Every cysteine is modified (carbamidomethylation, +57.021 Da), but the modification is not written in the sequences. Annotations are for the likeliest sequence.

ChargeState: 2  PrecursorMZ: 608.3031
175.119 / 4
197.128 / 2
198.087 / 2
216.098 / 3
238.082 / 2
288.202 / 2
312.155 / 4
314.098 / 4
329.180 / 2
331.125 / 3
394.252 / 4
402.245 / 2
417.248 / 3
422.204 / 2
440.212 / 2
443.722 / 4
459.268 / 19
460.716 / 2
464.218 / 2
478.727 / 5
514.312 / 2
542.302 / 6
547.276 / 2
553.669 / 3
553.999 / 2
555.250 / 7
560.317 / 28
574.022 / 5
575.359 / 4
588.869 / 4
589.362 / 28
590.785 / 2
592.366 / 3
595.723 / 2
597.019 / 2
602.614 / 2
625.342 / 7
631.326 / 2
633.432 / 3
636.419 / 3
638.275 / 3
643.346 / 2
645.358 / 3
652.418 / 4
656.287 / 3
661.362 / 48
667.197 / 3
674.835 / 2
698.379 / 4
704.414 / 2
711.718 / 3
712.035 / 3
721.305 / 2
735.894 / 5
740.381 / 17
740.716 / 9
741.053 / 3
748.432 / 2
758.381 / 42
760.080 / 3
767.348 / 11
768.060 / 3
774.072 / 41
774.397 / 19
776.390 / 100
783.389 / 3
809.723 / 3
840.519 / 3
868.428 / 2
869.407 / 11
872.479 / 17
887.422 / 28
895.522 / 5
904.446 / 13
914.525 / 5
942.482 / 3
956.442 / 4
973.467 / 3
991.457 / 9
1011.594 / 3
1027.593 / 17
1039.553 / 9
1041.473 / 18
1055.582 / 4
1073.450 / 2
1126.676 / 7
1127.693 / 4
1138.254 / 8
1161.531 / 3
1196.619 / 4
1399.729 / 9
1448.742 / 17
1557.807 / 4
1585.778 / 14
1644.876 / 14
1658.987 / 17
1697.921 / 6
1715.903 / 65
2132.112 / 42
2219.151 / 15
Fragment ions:
175.12  y1
197.13  a2
288.20  y2
312.16  b3
329.18  internal-LSQ
331.13  internal-SQD
402.25  y3
422.20  b4-H2O
440.21  b4
443.72  y8-H2O^2
459.27  y4
542.30  y5-H2O
560.32  y5
638.28  b6-H2O
643.35  y6-H2O
656.29  b6
661.36  y6
758.38  y7-H2O
776.39  y7
887.42  y8-NH3
904.45  y8
973.47  y9-H2O
1041.47  b10
Ranking:
#1 [Gln->pyro-Glu]-QLSQDTTGNIR: 0.99
Elemental formula: C49H82N16O20; Mass error: +2.1 ppm; Matched intensity: 37%; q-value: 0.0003; Source protein: DNAJC11-like beta-barrel domain-containing protein (PHYPA_030202, A0A2K1IBR3); Residues: 96-106; Organism: Physcomitrium patens; Residues the ladder does not order: Q1-S3

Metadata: The sample originates from Physcomitrium patens. Digestion enzyme: trypsin. Instrument of acquisition: LTQ Orbitrap Velos.